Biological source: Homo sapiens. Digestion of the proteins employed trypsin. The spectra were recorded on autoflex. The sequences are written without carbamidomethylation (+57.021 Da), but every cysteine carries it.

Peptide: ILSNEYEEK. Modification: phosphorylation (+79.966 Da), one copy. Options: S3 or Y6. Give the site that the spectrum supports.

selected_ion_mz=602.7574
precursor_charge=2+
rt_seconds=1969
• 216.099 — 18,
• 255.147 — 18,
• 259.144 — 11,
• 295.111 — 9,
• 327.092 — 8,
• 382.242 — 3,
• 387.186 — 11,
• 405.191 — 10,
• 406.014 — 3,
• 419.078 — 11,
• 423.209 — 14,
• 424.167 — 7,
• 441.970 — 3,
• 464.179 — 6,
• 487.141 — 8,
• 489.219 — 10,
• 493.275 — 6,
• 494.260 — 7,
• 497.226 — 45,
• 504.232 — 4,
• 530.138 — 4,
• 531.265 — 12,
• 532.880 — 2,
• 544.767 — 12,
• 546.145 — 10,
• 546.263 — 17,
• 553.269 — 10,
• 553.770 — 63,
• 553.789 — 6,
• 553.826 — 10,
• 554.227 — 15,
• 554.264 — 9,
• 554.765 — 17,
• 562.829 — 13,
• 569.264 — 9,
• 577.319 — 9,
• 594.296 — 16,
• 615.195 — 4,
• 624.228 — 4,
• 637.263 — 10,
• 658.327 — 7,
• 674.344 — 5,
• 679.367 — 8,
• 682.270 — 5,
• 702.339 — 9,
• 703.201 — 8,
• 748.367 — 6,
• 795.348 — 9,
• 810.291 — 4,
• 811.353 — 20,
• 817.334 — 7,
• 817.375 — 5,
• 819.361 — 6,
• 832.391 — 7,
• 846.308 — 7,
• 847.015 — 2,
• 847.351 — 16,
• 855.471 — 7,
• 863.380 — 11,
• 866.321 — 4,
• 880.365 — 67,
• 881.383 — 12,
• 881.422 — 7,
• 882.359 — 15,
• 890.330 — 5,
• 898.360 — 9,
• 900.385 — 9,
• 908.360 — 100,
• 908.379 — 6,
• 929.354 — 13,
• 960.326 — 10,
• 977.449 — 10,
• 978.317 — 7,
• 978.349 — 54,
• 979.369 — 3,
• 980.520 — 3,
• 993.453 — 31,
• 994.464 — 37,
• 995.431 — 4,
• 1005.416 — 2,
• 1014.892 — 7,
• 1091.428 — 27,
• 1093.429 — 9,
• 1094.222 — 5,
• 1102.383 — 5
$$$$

The site is S3, that is, ILS(+79.97)NEYEEK. Checked against b5 at 637.263 and y6 at 811.353: S3 fits, no fit for Y6.

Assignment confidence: confident
Fragment assignments: 880.365 y7-H3PO4, 553.770 precursor-H3PO4(2+), 978.349 y7, 497.226 y8-H3PO4(2+), 994.464 y8-H3PO4 iso1, 993.453 y8-H3PO4, 1091.428 y8, 811.353 y6, 929.354 b7, 387.186 y3-H2O, 637.263 b5, 960.326 y7-H2O, 405.191 y3, 702.339 b6-H3PO4